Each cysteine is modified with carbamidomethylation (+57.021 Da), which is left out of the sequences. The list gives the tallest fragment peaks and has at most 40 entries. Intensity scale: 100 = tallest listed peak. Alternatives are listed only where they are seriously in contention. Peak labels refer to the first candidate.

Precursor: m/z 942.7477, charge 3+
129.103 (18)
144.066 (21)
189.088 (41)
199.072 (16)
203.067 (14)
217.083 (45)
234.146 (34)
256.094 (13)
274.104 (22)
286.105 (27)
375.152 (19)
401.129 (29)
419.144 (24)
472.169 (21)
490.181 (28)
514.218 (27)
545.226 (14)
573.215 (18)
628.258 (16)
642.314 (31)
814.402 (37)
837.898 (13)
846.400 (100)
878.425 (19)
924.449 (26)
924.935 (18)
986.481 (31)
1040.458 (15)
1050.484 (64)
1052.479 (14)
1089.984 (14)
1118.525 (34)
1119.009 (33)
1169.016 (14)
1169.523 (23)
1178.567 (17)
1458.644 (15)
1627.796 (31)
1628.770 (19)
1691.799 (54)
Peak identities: 234.146 (y2); 1050.484 (y9); 1178.567 (y10); 1691.799 (y15); 846.400 (y15++); 924.449 (y17++); 1089.984 (y20++); 217.083 (b2); 419.144 (b4); 490.181 (b5); 129.103 (y1-H2O); 986.481 (y9-CH4SO); 1627.796 (y15-CH4SO); 814.402 (y15-CH4SO++); 199.072 (b2-H2O); 286.105 (b3-H2O); 401.129 (b4-H2O); 472.169 (b5-H2O); 573.215 (b6-H2O); 189.088 (a2); 203.067 (SD internal); 256.094 (SDA-H2O internal); 274.104 (SDA internal); 375.152 (TSDA internal); 514.218 (PESAE internal); 642.314 (PESAEK internal)
Candidate: DTSDATGTDN(+0.98)GVPESAEKPVQM(+15.99)ETDSK
Match confidence: 0.80
Competing matches: nothing close
Measured neutral mass: 2825.221 Da

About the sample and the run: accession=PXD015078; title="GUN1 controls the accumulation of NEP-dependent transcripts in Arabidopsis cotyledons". The sample is from Arabidopsis thaliana. Experimental condition: strain: Col-0; genotype: wild type; material: seedlings (cotyledons); treatment: lincomycin; time: 6 days after sowing; extract: soluble protein fraction. enzyme=trypsin. The data come from Q Exactive.